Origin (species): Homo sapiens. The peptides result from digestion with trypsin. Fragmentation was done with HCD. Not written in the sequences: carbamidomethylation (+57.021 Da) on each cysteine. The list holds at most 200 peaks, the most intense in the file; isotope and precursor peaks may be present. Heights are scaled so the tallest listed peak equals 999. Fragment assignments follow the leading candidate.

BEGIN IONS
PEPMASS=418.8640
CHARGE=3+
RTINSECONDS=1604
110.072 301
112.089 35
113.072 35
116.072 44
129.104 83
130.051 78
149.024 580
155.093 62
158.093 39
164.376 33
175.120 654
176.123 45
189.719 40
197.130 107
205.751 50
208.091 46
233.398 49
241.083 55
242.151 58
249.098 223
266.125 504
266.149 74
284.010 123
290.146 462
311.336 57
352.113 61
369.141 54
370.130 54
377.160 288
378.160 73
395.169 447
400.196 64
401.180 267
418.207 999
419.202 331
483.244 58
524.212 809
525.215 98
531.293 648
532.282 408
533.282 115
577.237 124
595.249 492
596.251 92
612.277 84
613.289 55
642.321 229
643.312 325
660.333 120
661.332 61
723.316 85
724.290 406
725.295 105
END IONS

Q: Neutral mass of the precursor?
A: Applying (m/z − 1.00728) × 3 yields 1253.570 Da.

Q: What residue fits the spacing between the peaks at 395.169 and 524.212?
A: Gap 129.043: glutamate (E), residue mass 129.043.

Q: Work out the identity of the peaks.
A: y1 = 175.12; y2 = 290.15; y4 = 531.29; y4^2 = 266.15; y5 = 660.33; b2 = 266.13; b3 = 395.17; b4 = 524.21; b5 = 595.25; b6 = 724.29; y1-17 = 158.09; y3-18 = 400.20; y3-17 = 401.18; y5-18 = 642.32; y5-17 = 643.31; b2-17 = 249.10; b3-18 = 377.16; b5-18 = 577.24; internal LQ = 242.15; Imm-H = 110.07; Imm-R-17 = 112.09; y1 M+1 = 176.12; b3-18 M+1 = 378.16; b4 M+1 = 525.22; b5 M+1 = 596.25; y5 M+1 = 661.33; b6 M+1 = 725.30

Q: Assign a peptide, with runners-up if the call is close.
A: HQEEAQ(+0.98)LQDR
P(correct): 98%

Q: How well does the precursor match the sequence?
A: The m/z calculates to 418.8618, so the error is +5.2 ppm.

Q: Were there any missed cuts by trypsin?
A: The peptide contains none.

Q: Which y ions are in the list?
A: y1, y2, y4 and y5.